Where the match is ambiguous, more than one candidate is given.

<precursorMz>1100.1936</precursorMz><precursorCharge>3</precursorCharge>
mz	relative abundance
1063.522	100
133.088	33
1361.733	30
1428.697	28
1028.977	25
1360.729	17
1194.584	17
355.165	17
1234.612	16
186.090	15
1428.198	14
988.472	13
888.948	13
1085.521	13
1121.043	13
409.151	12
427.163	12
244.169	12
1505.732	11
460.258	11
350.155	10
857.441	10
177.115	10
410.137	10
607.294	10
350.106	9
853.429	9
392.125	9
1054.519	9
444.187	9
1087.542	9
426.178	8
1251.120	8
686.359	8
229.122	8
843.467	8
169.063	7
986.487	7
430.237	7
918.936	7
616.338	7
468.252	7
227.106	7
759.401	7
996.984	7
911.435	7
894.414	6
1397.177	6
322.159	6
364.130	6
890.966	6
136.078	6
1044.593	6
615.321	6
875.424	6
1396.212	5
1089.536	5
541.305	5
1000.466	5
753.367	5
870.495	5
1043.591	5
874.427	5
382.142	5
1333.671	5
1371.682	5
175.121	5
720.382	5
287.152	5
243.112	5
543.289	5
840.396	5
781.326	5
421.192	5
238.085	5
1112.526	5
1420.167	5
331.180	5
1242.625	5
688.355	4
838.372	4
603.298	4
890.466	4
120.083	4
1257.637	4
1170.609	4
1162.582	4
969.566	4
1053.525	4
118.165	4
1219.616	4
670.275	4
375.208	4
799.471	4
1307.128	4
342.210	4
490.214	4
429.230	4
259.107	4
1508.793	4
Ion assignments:
- y4+, 460.258
- y5+ +M(+15.99), 607.294
- y6+ +I, 720.382
- y7+ +H, 857.441
- y7++, 429.230
- y8+ +E, 986.487
- y10+ +AL, 1170.609
- y11+ +S, 1257.637
- y12+ +N, 1371.682
- y15++ +AC(+57.02)F, 875.424
- y16++ +S, 918.936
- y17++ +Y, 1000.466
- y18++ +G, 1028.977
- y19++ +L, 1085.521
- y20++ +A, 1121.043
- y21++ +F, 1194.584
- y22++ +L, 1251.120
- y25++ +PEQ, 1428.198
- b2+ +GQ, 186.090
- b3+ +G, 243.112
- b5+ +SN, 444.187
- b9+, 911.435
- b12+ +FAL, 1242.625
- b26++, 1420.167
- y18-CH4SO++, 996.984
- y19-CH4SO++, 1053.525
- y20-NH3++, 1112.526
- y21-CH4SO++, 1162.582
- b2-NH3+, 169.063
- b5-H2O+, 426.178
- b5-NH3+, 427.163
- b8-NH3+, 781.326
- b9-NH3+, 894.414
- GSN internal, 259.107
- PEQ internal, 355.165
- PEQL internal, 468.252
- PEQLF internal, 615.321
- PEQLFA internal, 686.359
- imm(F), 120.083
- imm(Y), 136.078
- y25++ iso1, 1428.697
Best candidate: GQGSNPEQLFALGYSAC(+57.02)FNSALEHIM(+15.99)GQQK - 0.99
Modifications: carbamidomethylation on C17 and oxidation on M26 | Molecular formula: C142H216N40O47S2 | Precursor error: +12.3 ppm | Explained intensity: 39%
Likely co-fragmented peptide: DLISM(+15.99)DFPGYSIGGLSVGEPK, 2+, precursor 1099.55. Ions: b2+ 229.122, y2+ 244.169, b3+ 342.210, y4+ 430.237, y6+ 616.338, b7+ 838.372, y9+ 843.467, y11+ 1043.591, y14+ 1360.729

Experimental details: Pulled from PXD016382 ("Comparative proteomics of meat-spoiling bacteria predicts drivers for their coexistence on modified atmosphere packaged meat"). Recorded for this sample: material: bacterial cells; medium: meat simulation medium; time: exponential growth phase. Digest: trypsin. MS instrument: Q Exactive HF-X | fragmentation: HCD.